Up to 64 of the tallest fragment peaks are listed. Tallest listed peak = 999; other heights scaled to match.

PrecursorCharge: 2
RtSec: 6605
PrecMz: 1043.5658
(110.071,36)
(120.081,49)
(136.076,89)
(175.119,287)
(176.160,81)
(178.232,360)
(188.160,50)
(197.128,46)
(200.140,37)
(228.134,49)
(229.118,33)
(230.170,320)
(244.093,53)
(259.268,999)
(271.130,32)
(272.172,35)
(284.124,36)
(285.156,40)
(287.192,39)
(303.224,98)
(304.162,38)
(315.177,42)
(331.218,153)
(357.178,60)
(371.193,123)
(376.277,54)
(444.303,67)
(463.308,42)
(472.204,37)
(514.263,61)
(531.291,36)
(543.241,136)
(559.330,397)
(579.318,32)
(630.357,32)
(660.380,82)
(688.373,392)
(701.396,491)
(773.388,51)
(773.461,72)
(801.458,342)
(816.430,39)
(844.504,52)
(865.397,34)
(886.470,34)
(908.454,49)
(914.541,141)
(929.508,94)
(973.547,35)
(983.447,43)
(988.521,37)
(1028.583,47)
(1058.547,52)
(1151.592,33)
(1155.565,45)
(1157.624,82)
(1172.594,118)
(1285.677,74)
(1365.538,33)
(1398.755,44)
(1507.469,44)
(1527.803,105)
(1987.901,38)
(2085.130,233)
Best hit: (+229.16)-TLDEIINELN(+0.98)AVNLER (99%)
Modifications: a TMT 6/10/11-plex tag on the N-terminus and deamidation on N10
Chemical formula: C87[13C]4H153N22[15N]O32
Calculated mass: 2085.1157 Da
Mass error: +0.7 ppm
Bonds covered: 14 of 15
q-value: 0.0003
Protein: Uncharacterized zinc protease YmxG (ymxG, Q04805)
Precursor neutral mass: 2085.117 Da
Explained peaks:
- 175.119: y1
- 200.140: internal-IN-CO
- 228.134: internal-IN
- 229.118: internal-LD
- 230.170: intact tag
- 244.093: internal-NE
- 285.156: internal-AVN
- 303.224: a1
- 304.162: y2
- 331.218: b1
- 357.178: internal-INE
- 444.303: b2
- 472.204: internal-NELN(+0.98)
- 514.263: y4-NH3
- 531.291: y4
- 559.330: b3
- 630.357: y5
- 660.380: a4
- 688.373: b4
- 701.396: y6
- 773.461: a5
- 801.458: b5
- 816.430: y7
- 914.541: b6
- 929.508: y8
- 1028.583: b7
- 1058.547: y9
- 1155.565: y10-NH3
- 1157.624: b8
- 1172.594: y10
- 1285.677: y11
- 1398.755: y12
- 1527.803: y13

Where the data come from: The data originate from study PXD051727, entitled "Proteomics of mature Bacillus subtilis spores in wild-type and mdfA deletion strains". Sample from Bacillus subtilis PY79. Experimental condition: strain: PY79; material: mature spores; extract: high pH reversed-phase peptide fraction; fraction: 2. Enzyme: trypsin. Instrument for these spectra: Orbitrap Fusion.